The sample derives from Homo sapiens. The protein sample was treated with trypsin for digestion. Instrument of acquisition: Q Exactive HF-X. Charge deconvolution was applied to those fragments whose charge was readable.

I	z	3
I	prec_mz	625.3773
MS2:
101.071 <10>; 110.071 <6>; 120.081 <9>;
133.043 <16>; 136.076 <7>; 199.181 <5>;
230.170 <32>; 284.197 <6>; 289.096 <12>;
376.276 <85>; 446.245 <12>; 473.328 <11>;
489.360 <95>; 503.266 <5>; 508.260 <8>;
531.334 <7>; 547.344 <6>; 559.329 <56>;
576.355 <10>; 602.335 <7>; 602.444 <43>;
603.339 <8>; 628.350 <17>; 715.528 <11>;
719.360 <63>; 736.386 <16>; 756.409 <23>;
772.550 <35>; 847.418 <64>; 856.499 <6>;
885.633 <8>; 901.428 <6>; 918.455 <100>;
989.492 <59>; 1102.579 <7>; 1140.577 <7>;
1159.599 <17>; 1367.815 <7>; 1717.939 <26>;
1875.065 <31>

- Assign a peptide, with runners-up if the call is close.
  [TMT6plex]-ESLC[Carbamidomethyl]QAALGLILK[TMT6plex]
Certainty: near certain

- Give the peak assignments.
  101.071 is immonium Q, 133.043 is immonium C(cam), 230.170 is tag ion, 284.197 is int. LGL, 289.096 is int. C[Carbamidomethyl]Q, 376.276 is y1+, 446.245 is b2+, 489.360 is y2+, 531.334 is a3+, 559.329 is b3+, 602.444 is y3+, 715.528 is y4+, 719.360 is b4+, 772.550 is y5+, 847.418 is b5+, 885.633 is y6+, 901.428 is b6-NH3+, 918.455 is b6+, 989.492 is b7+, 1102.579 is b8+, 1159.599 is b9+

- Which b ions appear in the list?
  b2, b3, b4, b5, b6, b7, b8 and b9.

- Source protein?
  Methylcrotonoyl-CoA carboxylase subunit alpha, mitochondrial (MCCC1, Q96RQ3), residues 506 to 518.

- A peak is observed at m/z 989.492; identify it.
  At m/z 989.492: b7+, corresponding to the first 7 residues (ESLCQAA), charge 1+.

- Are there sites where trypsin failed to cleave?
  None were missed.